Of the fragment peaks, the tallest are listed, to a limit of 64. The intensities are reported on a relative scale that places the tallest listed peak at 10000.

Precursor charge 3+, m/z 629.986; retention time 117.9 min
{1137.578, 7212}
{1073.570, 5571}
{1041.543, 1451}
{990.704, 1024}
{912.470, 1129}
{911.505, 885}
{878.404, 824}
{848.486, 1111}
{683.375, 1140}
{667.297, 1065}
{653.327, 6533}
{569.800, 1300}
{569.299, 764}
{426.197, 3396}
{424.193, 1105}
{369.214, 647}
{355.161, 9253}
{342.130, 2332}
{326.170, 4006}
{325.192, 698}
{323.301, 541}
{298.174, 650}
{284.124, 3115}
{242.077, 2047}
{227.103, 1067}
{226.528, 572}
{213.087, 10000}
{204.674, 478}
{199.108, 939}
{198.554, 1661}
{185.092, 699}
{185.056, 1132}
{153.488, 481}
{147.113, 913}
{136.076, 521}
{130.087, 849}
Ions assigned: 130.087 y1-NH3+; 136.076 Imm-Y; 147.113 y1+; 185.056 b2+; 242.077 b3+; 284.124 internal APD; 326.170 internal PDL; 342.130 internal PED; 355.161 b4+; 424.193 internal LYM[Oxidation]; 426.197 b5+; 569.299 y9++; 667.297 internal PDLPED; 683.375 y5+; 911.505 y7+; 1137.578 y9+
Possible peptides:
#1 SN[Ammonia-loss]GLAPDLPEDLYM[Oxidation]LIK (confidence 0.70)
#2 something unlisted (confidence 0.30)
Observed mass: 1886.936 Da

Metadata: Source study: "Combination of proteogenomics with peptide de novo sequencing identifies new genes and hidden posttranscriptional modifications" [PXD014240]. The biological material was derived from Sordaria macrospora. Conditions of this sample: strain: R19027 (wild type); genotype: wild type; genome: PRJNA391581; material: mycelium; time: 7 days; medium: BMM liquid medium; method: trypsin digestion, pH 8. Protease: trypsin.